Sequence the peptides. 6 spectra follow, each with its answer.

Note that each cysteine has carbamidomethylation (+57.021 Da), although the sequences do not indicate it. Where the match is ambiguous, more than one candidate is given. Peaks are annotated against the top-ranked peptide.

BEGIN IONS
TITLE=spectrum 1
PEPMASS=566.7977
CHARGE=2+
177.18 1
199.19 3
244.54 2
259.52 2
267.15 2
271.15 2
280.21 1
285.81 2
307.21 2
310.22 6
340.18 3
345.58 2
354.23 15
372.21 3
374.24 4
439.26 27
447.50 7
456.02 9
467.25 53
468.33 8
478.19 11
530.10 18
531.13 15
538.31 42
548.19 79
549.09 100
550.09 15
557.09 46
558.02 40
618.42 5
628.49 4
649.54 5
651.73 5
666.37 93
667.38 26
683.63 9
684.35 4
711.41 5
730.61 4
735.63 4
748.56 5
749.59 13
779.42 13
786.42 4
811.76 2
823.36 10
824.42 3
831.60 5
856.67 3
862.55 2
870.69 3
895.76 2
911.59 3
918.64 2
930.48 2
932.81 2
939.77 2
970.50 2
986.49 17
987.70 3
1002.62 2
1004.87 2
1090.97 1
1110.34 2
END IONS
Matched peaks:
m/z 310.22: y2 +YK
m/z 538.31: y4 +DL
m/z 666.37: y5 +Q
m/z 779.42: y6 +I
m/z 354.23: b3 +(-17.03)-QEL
m/z 467.25: b4 +I
m/z 823.36: b7 +QDL
m/z 986.49: b8 +Y
m/z 439.26: a4
m/z 468.33: b4 M+1
m/z 667.38: y5 M+1
m/z 824.42: b7 M+1
Peptide call: (-17.03)-QELIQDLYK, high
Mods: cyclisation to pyroglutamate on the N-terminus; Calculated monoisotopic mass: 1131.5812 Da; Neutral mass: 1131.581 Da

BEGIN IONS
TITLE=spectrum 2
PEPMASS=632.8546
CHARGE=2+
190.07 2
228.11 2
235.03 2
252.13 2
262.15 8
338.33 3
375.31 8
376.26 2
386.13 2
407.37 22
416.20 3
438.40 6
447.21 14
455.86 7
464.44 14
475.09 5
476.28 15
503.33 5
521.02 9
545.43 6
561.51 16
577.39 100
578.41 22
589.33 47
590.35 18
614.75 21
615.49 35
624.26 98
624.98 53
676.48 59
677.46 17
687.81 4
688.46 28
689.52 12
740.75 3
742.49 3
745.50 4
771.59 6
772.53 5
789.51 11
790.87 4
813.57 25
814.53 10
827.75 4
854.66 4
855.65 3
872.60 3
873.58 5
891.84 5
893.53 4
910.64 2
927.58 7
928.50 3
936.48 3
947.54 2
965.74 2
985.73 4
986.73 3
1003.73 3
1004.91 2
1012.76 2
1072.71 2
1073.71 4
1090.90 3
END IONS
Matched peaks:
m/z 262.15: y2 +SR
m/z 375.31: y3 +L
m/z 476.28: y4 +T
m/z 577.39: y5 +T
m/z 676.48: y6 +V
m/z 813.57: y7 +H
m/z 407.37: y7^2
m/z 927.58: y8 +N
m/z 464.44: y8^2
m/z 521.02: y9^2 +L
m/z 338.33: b3 +(-17.03)-QLL
m/z 589.33: b5 +NH
m/z 688.46: b6 +V
m/z 789.51: b7 +T
m/z 1003.73: b9 +TL
m/z 910.64: y8-NH3
m/z 771.59: b7-H2O
m/z 872.60: b8-H2O
m/z 873.58: b8-NH3
m/z 985.73: b9-H2O
m/z 1072.71: b10-H2O
m/z 1073.71: b10-NH3
m/z 624.26: p-H2O^2
m/z 376.26: y3 M+1
m/z 578.41: y5 M+1
m/z 590.35: b5 M+1
m/z 677.46: y6 M+1
m/z 689.52: b6 M+1
m/z 814.53: y7 M+1
m/z 928.50: y8 M+1
m/z 1004.91: b9 M+1
Peptide call: (-17.03)-QLLNHVTTLSR, very high
Mods: cyclisation to pyroglutamate on the N-terminus; Calculated monoisotopic mass: 1263.6935 Da; Neutral mass: 1263.695 Da

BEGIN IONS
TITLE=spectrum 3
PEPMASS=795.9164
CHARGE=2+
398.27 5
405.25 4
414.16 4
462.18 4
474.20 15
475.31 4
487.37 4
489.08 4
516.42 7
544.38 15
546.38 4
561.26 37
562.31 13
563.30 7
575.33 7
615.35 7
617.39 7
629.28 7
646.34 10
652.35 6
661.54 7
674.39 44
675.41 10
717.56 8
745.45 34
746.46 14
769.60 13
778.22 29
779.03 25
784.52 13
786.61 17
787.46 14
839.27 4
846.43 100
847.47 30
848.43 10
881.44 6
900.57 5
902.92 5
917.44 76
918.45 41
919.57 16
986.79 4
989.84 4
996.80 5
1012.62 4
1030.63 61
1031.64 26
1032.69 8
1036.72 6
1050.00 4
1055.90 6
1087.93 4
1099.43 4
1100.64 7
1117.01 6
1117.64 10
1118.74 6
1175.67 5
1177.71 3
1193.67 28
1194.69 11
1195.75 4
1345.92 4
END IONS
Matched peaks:
m/z 474.20: y5
m/z 561.26: y6 +S
m/z 846.43: y9 +GDI
m/z 917.44: y10 +A
m/z 1193.67: y12 +YL
m/z 661.54: y13^2 +Q
m/z 398.27: b4
m/z 745.45: b7 +YLA
m/z 1117.64: b11
m/z 1175.67: y12-H2O
m/z 544.38: b5-NH3
m/z 784.52: b8-H2O
m/z 1100.64: b11-NH3
m/z 646.34: a6
m/z 674.39: y7 or b6
m/z 1030.63: y11 or b10
m/z 475.31: y5 M+1
m/z 562.31: y6 M+1
m/z 746.46: b7 M+1
m/z 847.47: y9 M+1
m/z 918.45: y10 M+1
m/z 1118.74: b11 M+1
m/z 1194.69: y12 M+1
Peptide call: VGLQYLAGDISGGNAR, very high
Mods: none; Calculated monoisotopic mass: 1589.8162 Da; Neutral mass: 1589.818 Da

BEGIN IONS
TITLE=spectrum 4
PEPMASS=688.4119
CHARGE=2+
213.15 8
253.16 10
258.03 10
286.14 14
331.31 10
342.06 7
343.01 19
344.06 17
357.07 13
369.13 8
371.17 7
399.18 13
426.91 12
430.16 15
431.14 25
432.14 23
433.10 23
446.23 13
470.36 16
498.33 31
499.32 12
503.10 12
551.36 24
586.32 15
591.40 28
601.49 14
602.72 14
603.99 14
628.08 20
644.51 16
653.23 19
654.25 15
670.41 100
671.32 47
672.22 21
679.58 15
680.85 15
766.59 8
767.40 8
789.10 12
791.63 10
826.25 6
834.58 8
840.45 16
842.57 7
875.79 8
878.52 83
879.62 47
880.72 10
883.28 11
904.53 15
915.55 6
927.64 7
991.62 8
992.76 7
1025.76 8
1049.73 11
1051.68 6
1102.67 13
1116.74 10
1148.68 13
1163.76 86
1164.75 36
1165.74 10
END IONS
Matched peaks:
m/z 331.31: y3 +ALK
m/z 591.40: y5 +FL
m/z 791.63: y7 +TV
m/z 878.52: y8 +S
m/z 991.62: y9 +I
m/z 1163.76: y11 +DG
m/z 213.15: b2 +IV
m/z 498.33: b5 +DGI
m/z 1116.74: b11
m/z 915.55: b9-NH3
m/z 470.36: a5
m/z 679.58: p-H2O^2
m/z 499.32: b5 M+1
m/z 879.62: y8 M+1
m/z 1164.75: y11 M+1
Peptide call: IVDGISTVFLALK, very high
Mods: none; Calculated monoisotopic mass: 1374.8123 Da; Neutral mass: 1374.809 Da

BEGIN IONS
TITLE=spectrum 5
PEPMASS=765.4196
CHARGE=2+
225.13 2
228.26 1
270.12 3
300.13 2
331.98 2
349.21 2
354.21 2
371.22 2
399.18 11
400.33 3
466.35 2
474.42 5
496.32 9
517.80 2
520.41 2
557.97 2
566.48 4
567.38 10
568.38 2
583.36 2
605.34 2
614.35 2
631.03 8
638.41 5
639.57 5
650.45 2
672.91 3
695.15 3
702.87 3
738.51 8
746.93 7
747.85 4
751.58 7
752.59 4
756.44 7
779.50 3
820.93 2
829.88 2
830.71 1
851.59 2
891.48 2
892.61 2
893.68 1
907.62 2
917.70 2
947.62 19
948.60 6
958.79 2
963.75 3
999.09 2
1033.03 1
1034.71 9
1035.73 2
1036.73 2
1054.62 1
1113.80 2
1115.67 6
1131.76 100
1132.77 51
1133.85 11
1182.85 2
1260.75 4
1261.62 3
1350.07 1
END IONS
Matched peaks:
m/z 567.38: y5
m/z 638.41: y6 +A
m/z 947.62: y9 +PVL
m/z 474.42: y9^2
m/z 1131.76: y11 +PS
m/z 1260.75: y12 +E
m/z 631.03: y12^2
m/z 270.12: b3 +LGV
m/z 399.18: b4 +E
m/z 583.36: b6 +PS
m/z 779.50: b8 +PV
m/z 892.61: b9 +L
m/z 963.75: b10 +A
m/z 371.22: a4
m/z 496.32: y4 or b5
m/z 1034.71: b11 or y10
m/z 400.33: b4 M+1
m/z 568.38: y5 M+1
m/z 948.60: y9 M+1
m/z 1132.77: y11 M+1
m/z 1261.62: y12 M+1
Peptide call: LGVEPSPVLAAFSSR, very high
Mods: none; Calculated monoisotopic mass: 1528.8249 Da; Neutral mass: 1528.825 Da

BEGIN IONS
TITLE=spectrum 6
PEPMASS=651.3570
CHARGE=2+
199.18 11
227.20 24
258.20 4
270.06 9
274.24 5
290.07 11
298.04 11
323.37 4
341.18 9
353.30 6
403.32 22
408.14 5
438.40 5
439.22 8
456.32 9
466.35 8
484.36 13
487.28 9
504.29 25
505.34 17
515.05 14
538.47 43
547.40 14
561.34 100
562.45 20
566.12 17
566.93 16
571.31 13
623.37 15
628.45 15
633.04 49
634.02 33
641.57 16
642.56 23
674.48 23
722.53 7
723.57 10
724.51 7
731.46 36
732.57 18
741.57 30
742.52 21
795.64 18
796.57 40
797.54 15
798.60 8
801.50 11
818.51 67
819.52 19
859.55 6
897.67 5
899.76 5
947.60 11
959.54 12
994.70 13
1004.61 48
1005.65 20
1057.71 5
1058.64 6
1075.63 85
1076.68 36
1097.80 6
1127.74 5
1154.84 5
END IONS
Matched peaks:
m/z 290.07: y2 +DR
m/z 403.32: y3 +I
m/z 504.29: y4 +T
m/z 561.34: y5 +G
m/z 674.48: y6 +I
m/z 731.46: y7 +G
m/z 818.51: y8 +S
m/z 947.60: y9 +E
m/z 1004.61: y10 +G
m/z 1075.63: y11 +A
m/z 538.47: y11^2
m/z 227.20: b2 +LL
m/z 484.36: b5 +AGE
m/z 571.31: b6 +S
m/z 628.45: b7 +G
m/z 741.57: b8 +I
m/z 1127.74: b12
m/z 487.28: y4-NH3
m/z 801.50: y8-NH3
m/z 1057.71: y11-H2O
m/z 1058.64: y11-NH3
m/z 466.35: b5-H2O
m/z 723.57: b8-H2O
m/z 994.70: b11-H2O
m/z 199.18: a2
m/z 456.32: a5
m/z 642.56: p-H2O^2
m/z 562.45: y5 M+1
m/z 732.57: y7 M+1
m/z 819.52: y8 M+1
m/z 1005.65: y10 M+1
m/z 1076.68: y11 M+1
Peptide call: LLAGESGIGTIDR, very high
Mods: none; Calculated monoisotopic mass: 1300.6987 Da; Neutral mass: 1300.699 Da

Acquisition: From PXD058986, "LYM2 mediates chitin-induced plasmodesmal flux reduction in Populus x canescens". The sample comes from Populus tremula x Populus alba. The study asks whether poplar LYM2 paralogs and PcLYM2-2 splice variants are made as proteins and bind chitin. Leaf protein extracts of soil-grown grey poplar were enriched on chitin magnetic beads, and the pull-downs were separated by SDS-PAGE, digested in-gel and analysed by LC-MS/MS; there is no control group. Protease: trypsin. Analysis was carried out on LTQ Orbitrap Velos. Low-resolution MS/MS; allow 0.5 m/z on fragment masses.